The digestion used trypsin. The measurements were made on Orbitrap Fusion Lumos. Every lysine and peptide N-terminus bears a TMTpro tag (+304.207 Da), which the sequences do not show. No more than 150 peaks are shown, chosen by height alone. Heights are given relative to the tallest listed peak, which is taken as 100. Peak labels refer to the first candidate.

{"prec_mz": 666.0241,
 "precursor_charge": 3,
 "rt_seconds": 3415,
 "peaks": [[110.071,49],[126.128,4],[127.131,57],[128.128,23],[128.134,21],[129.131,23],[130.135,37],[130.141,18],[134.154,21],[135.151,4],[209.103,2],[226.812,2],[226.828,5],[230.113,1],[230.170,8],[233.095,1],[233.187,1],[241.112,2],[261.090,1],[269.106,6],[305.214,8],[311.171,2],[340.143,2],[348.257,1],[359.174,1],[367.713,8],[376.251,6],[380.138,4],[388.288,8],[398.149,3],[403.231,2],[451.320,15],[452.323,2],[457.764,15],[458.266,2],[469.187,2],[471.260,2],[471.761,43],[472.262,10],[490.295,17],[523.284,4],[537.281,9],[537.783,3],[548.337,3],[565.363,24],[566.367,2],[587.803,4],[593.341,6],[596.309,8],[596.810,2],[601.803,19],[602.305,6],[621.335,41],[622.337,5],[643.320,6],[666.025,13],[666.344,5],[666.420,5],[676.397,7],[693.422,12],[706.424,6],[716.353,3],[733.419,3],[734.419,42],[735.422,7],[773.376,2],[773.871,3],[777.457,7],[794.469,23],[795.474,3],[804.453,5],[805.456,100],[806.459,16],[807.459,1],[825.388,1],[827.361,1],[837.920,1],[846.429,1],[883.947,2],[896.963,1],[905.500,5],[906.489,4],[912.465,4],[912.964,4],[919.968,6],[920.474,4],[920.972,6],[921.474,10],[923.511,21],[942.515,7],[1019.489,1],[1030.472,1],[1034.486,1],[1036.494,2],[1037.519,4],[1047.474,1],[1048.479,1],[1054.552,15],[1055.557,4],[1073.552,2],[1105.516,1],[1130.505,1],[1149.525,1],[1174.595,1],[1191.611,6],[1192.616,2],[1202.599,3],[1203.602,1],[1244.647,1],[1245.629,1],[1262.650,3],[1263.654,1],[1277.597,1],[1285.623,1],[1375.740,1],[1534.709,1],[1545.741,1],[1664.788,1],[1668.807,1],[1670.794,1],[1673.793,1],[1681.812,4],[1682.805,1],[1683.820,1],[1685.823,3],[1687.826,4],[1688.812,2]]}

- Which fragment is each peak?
  805.456	b5
127.131	reporter ion
110.071	H immonium
471.761	b6++
734.419	b4
621.335	b3
130.135	reporter ion
565.363	y2
794.469	y4
128.128	reporter ion
129.131	reporter ion
128.134	reporter ion
134.154	reporter ion
923.511	y5
601.803	b8++
130.141	reporter ion
490.295	b2
806.459	b5 isotope
451.320	y1
1054.552	y6
666.025	precursor+++
693.422	y3
472.262	b6++ isotope
537.281	b7++
596.309	y7++
305.214	cleaved tag
942.515	b6
777.457	a5
676.397	y3-NH3
735.422	b4 isotope
593.341	a3
602.305	b8++ isotope
269.106	internal HM
706.424	a4
643.320	b9-H2O++
376.251	b1
1191.611	y7
905.500	y5-H2O
622.337	b3 isotope
380.138	internal HME-H2O
1055.557	y6 isotope
126.128	reporter ion
135.151	reporter ion
1037.519	y6-NH3
906.489	y5-NH3
795.474	y4 isotope
537.783	b7++ isotope
773.871	b11++ isotope
1262.650	y8
548.337	y2-NH3
398.149	internal HME
1202.599	b8
716.353	b10++
209.103	internal AH
566.367	y2 isotope
773.376	b11++
1192.616	y7 isotope
596.810	y7++ isotope
340.143	internal AHM
452.323	y1 isotope
241.112	internal HM-CO
1073.552	b7
469.187	internal AHME
348.257	a1
261.090	internal ME
359.174	internal NML
807.459	b5 2nd isotope
1174.595	y7-NH3
1263.654	y8 isotope
233.095	internal ME-CO
1545.741	b11
230.113	internal TQ
1375.740	y9
1245.629	y8-NH3
1244.647	y8-H2O
1203.602	b8 isotope

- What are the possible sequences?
  ANMLAHMETQNK
ID confidence: near certain, 99%
Not ruled out: nothing close

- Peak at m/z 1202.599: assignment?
  You are looking at b8 at m/z 1202.599, which corresponds to the first 8 residues (ANMLAHME), charge 1+.

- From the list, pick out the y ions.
  y1, y2, y3, y4, y5, y6, y7, y8 and y9.

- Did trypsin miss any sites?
  Missed sites: 0.

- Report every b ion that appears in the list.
  b1, b2, b3, b4, b5, b6, b7, b8, b10 and b11.